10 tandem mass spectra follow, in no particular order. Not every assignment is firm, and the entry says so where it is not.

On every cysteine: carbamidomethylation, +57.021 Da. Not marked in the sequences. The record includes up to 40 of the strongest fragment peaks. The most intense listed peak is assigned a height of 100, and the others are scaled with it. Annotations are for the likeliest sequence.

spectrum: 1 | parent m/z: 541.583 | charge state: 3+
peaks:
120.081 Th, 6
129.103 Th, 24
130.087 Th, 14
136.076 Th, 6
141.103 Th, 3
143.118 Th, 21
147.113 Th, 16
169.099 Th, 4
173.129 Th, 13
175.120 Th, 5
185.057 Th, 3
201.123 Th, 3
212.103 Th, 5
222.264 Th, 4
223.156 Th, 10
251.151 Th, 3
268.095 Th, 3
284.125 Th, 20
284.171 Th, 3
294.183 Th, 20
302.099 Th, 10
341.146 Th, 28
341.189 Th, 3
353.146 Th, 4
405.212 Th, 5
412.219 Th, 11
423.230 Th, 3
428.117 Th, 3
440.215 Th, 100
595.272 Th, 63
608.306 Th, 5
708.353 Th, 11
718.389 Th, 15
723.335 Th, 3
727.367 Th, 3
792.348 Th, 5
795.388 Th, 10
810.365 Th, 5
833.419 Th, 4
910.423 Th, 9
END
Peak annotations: no ion series assigned
First choice: none found
Observed mass: 1621.727 Da

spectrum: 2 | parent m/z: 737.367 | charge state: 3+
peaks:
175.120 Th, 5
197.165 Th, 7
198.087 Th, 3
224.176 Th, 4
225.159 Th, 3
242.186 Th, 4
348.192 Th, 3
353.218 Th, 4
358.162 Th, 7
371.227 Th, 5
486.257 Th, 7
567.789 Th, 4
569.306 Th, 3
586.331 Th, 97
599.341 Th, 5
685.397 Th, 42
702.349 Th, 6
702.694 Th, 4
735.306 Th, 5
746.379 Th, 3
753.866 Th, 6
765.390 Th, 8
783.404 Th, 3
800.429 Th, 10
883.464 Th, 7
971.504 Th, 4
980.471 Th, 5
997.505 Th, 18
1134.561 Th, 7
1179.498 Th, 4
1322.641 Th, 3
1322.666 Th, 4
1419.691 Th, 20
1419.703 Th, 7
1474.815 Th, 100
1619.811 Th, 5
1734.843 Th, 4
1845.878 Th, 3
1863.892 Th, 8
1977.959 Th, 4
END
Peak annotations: no ion series assigned
First choice: no reliable match
Observed mass: 2209.079 Da

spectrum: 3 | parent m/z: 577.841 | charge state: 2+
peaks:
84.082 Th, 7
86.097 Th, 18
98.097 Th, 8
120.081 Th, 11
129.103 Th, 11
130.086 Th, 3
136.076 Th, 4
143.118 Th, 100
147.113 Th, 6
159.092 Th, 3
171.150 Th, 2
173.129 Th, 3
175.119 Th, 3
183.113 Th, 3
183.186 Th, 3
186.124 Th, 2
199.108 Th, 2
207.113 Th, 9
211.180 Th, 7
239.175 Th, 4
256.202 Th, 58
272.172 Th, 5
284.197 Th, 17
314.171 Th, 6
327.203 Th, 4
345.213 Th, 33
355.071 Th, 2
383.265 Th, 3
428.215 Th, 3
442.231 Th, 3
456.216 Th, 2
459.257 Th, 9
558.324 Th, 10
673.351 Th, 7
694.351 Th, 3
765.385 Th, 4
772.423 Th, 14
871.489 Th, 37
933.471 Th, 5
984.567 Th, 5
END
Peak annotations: 84.082 is imm. K-NH3, 86.097 is imm. L/I, 129.103 is y1-H2O, 130.086 is y1-NH3, 143.118 is a2, 147.113 is y1, 256.202 is a3, 284.197 is b3, 383.265 is b4, 673.351 is y6, 772.423 is y7, 871.489 is y8, 984.567 is y9
First choice: IGLVVEGDPKK
Chance of being right: 40%
Competing matches: IGVLVEGDPKK [5%]
Observed mass: 1153.667 Da

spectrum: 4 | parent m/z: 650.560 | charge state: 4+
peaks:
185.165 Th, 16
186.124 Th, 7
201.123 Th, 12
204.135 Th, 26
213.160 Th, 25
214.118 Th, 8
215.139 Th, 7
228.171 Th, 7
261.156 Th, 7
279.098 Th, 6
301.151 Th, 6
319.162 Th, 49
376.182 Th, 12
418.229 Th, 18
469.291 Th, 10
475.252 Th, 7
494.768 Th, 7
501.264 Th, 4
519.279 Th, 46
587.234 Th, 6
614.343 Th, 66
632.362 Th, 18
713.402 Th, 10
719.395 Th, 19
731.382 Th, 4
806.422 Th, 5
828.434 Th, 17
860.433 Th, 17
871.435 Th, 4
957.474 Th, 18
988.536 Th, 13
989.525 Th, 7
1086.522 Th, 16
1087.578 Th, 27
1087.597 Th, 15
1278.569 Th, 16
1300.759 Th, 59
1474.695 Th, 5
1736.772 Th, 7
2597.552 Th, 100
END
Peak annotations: no ion series assigned
First choice: no reliable match
Observed mass: 2598.211 Da

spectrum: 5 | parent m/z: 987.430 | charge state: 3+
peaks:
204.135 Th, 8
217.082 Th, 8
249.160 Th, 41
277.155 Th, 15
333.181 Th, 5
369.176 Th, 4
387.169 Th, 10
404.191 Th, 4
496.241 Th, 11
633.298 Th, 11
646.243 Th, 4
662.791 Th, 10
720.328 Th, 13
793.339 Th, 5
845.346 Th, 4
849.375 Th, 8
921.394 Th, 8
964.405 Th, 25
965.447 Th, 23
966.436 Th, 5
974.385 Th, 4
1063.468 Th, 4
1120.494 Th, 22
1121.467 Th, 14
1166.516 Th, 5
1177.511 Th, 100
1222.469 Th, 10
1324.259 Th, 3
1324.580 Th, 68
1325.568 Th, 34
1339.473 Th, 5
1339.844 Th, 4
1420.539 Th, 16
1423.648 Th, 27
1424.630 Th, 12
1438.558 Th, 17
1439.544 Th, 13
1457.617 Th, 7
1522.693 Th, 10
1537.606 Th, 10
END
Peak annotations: no ion series assigned
First choice: unidentified
Observed mass: 2959.268 Da

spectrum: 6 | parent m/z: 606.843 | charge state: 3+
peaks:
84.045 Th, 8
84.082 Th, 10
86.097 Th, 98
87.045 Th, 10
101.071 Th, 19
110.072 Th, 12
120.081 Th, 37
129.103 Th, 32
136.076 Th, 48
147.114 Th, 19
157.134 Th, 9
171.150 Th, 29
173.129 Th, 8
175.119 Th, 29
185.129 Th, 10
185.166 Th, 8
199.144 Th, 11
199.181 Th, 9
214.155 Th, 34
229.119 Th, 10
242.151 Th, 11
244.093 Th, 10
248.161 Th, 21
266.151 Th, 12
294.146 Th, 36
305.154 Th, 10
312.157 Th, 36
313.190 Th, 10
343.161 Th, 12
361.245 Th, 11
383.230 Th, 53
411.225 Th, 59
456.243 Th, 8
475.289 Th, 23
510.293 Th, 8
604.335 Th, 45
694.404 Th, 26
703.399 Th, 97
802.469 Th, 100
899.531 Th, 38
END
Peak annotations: no ion series assigned
First choice: unknown
Observed mass: 1817.507 Da

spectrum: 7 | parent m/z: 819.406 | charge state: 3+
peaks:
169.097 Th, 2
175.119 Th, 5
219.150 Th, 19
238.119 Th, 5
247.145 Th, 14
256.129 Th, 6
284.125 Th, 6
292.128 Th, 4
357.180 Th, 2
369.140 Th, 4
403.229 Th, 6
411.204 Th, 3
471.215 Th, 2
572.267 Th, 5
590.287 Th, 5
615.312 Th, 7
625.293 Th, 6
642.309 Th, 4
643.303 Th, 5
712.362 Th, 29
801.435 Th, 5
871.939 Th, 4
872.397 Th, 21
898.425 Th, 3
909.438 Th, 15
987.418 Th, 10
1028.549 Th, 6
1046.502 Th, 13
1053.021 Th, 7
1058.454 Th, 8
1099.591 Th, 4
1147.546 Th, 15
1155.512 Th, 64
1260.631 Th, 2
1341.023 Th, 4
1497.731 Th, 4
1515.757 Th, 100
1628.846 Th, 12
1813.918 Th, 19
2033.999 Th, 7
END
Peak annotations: no ion series assigned
First choice: no peptide assigned
Observed mass: 2455.196 Da

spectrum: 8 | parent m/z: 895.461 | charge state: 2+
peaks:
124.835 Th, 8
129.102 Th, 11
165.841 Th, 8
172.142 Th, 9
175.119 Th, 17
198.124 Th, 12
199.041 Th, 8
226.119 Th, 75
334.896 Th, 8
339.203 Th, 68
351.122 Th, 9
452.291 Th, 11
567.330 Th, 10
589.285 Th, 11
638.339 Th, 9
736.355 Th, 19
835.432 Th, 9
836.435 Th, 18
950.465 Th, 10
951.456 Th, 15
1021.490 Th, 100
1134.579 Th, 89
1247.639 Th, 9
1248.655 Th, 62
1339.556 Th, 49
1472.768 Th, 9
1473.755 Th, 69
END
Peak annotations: no ion series assigned
First choice: no reliable match
Observed mass: 1788.907 Da

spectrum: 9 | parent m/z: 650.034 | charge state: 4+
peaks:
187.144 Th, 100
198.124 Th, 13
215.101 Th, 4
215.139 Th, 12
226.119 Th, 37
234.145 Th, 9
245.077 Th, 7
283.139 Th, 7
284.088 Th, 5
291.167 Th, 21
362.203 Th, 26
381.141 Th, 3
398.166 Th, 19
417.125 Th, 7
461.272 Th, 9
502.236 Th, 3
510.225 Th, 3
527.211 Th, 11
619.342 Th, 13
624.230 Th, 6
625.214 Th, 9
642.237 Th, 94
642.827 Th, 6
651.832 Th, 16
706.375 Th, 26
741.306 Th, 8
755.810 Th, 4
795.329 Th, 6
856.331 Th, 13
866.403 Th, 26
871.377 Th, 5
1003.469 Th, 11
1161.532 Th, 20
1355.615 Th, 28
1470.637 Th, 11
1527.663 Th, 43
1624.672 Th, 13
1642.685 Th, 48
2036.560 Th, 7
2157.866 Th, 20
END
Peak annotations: no ion series assigned
First choice: unknown
Observed mass: 2596.107 Da

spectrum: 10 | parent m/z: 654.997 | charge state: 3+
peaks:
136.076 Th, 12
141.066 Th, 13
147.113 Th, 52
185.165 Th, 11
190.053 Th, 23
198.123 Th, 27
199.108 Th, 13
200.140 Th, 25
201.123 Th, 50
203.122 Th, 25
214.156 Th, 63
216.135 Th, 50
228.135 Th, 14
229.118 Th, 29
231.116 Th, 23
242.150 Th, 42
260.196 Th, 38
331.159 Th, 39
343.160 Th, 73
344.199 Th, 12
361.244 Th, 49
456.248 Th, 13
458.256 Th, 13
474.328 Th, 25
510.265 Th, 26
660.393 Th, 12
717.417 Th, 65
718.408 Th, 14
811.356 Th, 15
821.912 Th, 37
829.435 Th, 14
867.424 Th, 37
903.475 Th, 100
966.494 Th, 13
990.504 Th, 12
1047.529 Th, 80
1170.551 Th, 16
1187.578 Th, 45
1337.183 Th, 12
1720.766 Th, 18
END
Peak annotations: no ion series assigned
First choice: no confident match
Observed mass: 1961.969 Da

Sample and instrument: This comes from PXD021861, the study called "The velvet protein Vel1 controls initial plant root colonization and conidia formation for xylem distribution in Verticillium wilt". Organism: Verticillium dahliae JR2. Digest: trypsin. Which instrument? Q Exactive HF. Fragment peaks have been charge-reduced to 1+ wherever their charge could be determined.